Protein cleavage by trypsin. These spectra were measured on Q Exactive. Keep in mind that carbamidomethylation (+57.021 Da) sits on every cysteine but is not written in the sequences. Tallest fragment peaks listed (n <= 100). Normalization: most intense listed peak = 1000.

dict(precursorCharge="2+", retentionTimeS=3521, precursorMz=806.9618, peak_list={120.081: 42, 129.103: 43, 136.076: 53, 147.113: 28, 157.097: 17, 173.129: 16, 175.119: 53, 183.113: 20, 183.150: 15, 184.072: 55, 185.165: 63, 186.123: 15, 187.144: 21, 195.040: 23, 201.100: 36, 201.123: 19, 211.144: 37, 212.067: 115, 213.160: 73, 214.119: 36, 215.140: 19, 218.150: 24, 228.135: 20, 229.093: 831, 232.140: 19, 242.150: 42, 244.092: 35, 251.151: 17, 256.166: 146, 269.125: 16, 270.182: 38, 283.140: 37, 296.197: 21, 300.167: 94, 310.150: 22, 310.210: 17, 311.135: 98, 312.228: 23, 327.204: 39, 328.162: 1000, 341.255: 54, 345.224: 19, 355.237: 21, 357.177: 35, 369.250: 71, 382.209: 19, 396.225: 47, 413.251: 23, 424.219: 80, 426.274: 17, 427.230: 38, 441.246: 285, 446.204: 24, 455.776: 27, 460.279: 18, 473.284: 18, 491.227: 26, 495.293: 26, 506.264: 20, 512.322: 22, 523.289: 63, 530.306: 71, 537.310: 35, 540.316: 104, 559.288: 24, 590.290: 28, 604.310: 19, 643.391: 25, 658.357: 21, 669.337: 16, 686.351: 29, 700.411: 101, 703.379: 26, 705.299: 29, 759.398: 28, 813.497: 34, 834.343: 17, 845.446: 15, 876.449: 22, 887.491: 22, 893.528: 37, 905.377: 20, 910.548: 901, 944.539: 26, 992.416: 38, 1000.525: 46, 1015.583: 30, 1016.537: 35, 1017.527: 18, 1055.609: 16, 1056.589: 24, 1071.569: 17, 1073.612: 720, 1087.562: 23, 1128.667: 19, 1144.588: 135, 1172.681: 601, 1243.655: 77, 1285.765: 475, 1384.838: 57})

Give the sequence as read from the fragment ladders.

The precursor at m/z 806.9618 with charge 2+ has a neutral mass of 1611.909 Da.

y series, reading in from the C-terminus, initial value water plus a proton (19.018):
y1 175.119: +156.101 = R
y2 232.140: +57.021 = G
y3 345.224: +113.084 = L/I
y4 473.284: +128.060 = Q
y5 530.306: +57.022 = G
y6 643.391: +113.085 = L/I
y7 700.411: +57.020 = G
y8 813.497: +113.086 = L/I
y9 910.548: +97.051 = P
y10 1073.612: +163.064 = Y
y11 1172.681: +99.069 = V
y12 1285.765: +113.084 = L/I
y13 1384.838: +99.073 = V
Gap from the last y ion to MH+: 228.08 = a mass that would fit M + P, or N + N

b series read N-terminus first; origin at a proton (1.007):
b2 229.093: +228.086 = a mass that would fit M + P, or N + N
b3 328.162: +99.069 = V
b4 441.246: +113.084 = L/I
b5 540.316: +99.070 = V
b6 703.379: +163.063 = Y

That gives (228.086 Da)VLVYPLGLGQLGR; these steps do not settle the rest. Any L could be I.

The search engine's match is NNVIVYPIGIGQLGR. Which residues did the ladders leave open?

NN accounts for the 228.086 gap (calc. 228.086).
The whole peptide comes to 1611.910 Da, against 1611.909 measured.

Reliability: 0.99
Peak labels:
175.119 y1 +R
232.140 y2 +G
345.224 y3 +L
473.284 y4 +Q
530.306 y5 +G
643.391 y6 +I
700.411 y7 +G
813.497 y8 +I
910.548 y9 +P
455.776 y9++
1073.612 y10 +Y
537.310 y10++
1172.681 y11 +V
1285.765 y12 +I
1384.838 y13 +V
229.093 b2 +NN
328.162 b3 +V
441.246 b4 +I
540.316 b5 +V
703.379 b6 +Y
893.528 y9-NH3
1056.589 y10-NH3
212.067 b2-NH3
310.150 b3-H2O
311.135 b3-NH3
424.219 b4-NH3
523.289 b5-NH3
686.351 b6-NH3
201.100 a2
300.167 a3
413.251 a4
512.322 a5
183.150 PI-CO internal
185.165 VI-CO internal
186.123 NV-CO internal
211.144 PI internal
213.160 VI internal
214.119 NV internal
228.135 GIG internal
242.150 QL internal
312.228 VIV internal
327.204 NVI internal
426.274 NVIV internal
136.076 imm(Y)